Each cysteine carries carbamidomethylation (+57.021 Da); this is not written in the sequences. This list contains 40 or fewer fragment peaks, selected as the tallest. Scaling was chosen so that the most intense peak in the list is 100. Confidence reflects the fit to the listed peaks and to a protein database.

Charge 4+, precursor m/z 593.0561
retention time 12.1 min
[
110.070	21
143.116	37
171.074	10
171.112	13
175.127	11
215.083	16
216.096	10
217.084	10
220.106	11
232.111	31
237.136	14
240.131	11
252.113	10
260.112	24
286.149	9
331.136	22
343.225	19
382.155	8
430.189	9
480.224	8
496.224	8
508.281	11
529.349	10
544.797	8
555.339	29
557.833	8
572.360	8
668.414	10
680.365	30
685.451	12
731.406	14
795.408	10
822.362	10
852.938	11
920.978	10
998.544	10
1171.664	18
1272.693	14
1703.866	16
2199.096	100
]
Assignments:
110.070: Imm-H
143.116: a2
171.112: b2
216.096: internal TN
331.136: b3
343.225: y6++
430.189: internal VTND
508.281: y9++
555.339: y5-NH3
572.360: y5
668.414: y6-NH3
680.365: y13++
685.451: y6
795.408: y15++
920.978: y17++
998.544: y9-NH3
1171.664: y11
1272.693: y12
1703.866: y16
2199.096: y20
Putative IDs:
1) AVCVVHNETSTGVTNDIGAIRR (prob. 0.90)
PTMs: only the fixed ones; Formula: C97H165N33O34S; Error: +1.5 ppm; Bonds covered: 11 of 21; Measured neutral mass: 2368.195 Da

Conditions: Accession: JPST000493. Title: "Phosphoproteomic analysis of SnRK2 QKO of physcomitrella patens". The sample: organism: Physcomitrella patens. The sample was digested using trypsin. Acquisition instrument: TripleTOF 5600.